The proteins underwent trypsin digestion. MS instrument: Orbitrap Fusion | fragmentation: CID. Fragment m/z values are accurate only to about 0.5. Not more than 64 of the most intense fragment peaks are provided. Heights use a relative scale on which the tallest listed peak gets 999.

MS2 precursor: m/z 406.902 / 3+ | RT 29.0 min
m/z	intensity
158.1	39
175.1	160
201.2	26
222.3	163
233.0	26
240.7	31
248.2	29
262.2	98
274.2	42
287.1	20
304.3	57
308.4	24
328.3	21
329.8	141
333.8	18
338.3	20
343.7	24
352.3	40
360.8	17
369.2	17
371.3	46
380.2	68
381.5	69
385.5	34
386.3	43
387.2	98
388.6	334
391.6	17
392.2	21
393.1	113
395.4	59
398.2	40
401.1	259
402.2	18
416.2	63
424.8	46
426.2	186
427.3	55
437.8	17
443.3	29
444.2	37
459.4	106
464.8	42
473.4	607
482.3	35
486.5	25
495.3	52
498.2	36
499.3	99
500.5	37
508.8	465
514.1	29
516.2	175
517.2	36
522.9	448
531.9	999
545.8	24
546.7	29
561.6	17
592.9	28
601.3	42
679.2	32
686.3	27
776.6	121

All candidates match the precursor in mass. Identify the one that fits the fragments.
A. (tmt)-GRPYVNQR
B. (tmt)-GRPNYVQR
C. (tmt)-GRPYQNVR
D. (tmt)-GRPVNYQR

Which one? C, (tmt)-GRPYQNVR.

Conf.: 99%
Peak identities: y1 175.1; y2 274.2; y4 516.2; y6 776.6; b1 287.1; b2 443.3; b2++ 222.3; b4++ 352.3; b6++ 473.4; b7++ 522.9; y4-NH3 499.3; b2-NH3 426.2; y6++ or y3 388.6; parent-H2O+++ 401.1; b2-NH3 isotope 427.3; y4-NH3 isotope 500.5; y4 isotope 517.2